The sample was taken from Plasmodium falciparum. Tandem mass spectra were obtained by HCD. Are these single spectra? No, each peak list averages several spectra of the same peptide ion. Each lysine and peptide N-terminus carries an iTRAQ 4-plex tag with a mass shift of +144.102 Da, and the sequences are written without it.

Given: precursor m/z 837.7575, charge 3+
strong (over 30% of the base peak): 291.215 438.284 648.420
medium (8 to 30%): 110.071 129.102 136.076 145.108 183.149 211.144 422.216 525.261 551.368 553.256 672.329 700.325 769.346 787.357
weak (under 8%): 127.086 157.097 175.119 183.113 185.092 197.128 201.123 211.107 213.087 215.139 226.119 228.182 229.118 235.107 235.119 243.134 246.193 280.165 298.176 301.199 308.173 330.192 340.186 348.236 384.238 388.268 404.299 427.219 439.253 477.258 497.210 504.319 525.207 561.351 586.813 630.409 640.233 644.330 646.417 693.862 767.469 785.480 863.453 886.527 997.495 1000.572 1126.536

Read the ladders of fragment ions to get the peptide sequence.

Precursor neutral mass is 2510.251 Da (m/z 837.7575, charge state 3+).

With water plus a proton (19.018) as the starting point, the y ladder from the C-terminus reads:
y1 291.215: +272.197 = K(+144.10)
y2 438.284: +147.069 = F
y3 551.368: +113.084 = L/I
y4 648.420: +97.052 = P
y5 785.480: +137.060 = H
y6 886.527: +101.047 = T
y7 1000.572: +114.045 = N
What remains between the final y ion and the whole peptide (MH+)? 1510.69 = unidentified residues

For the b series, read from the N-terminus and start from a proton (1.007):
b1 308.173: +307.166 = Y with the terminal +144.10
b2 422.216: +114.043 = N
b3 553.256: +131.040 = M
b4 700.325: +147.069 = F
b5 787.357: +87.032 = S
b7 997.495: +210.138 = a gap that fits L/I + P (order open)
b8 1126.536: +129.041 = E

The complement of y 1000.572 lies 385.16 from b 1126.536: unidentified residues

Reading, N- to C-terminus: YNMFS{210.138}E{385.16}NTHPLFK (unresolved stretches are given as masses). Leu and Ile weigh the same, so both are written L.

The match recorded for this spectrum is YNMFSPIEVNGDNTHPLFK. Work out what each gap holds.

210.138 Da is PI, whose residues add up to 210.137.
385.16 Da is VNGD, whose residues add up to 385.160.
The whole peptide comes to 2510.251 Da, against 2510.251 measured.

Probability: 99%
Ion assignments:
ion	m/z
imm(H)	110.07
imm(Y)	136.08
intact tag	145.11
int. SP-CO	157.10
int. PI-CO	183.15
int. SP	185.09
int. EV-CO	201.12
int. EV-H2O	211.11
int. PI	211.14
int. IE-CO	215.14
int. EV	229.12
int. FS	235.11
int. HP	235.12
int. IE	243.13
int. SPI-H2O	280.17
y1	291.22
int. SPI	298.18
b1	308.17
int. PIE	340.19
b2	422.22
int. SPIE	427.22
y2	438.28
int. PIEV	439.25
a3	525.26
y3	551.37
b3	553.26
y9^2	586.81
y4-H2O	630.41
y4	648.42
a4	672.33
b4	700.33
b5-H2O	769.35
y5	785.48
b5	787.36
y6	886.53
b7	997.50
y7	1000.57
b8	1126.54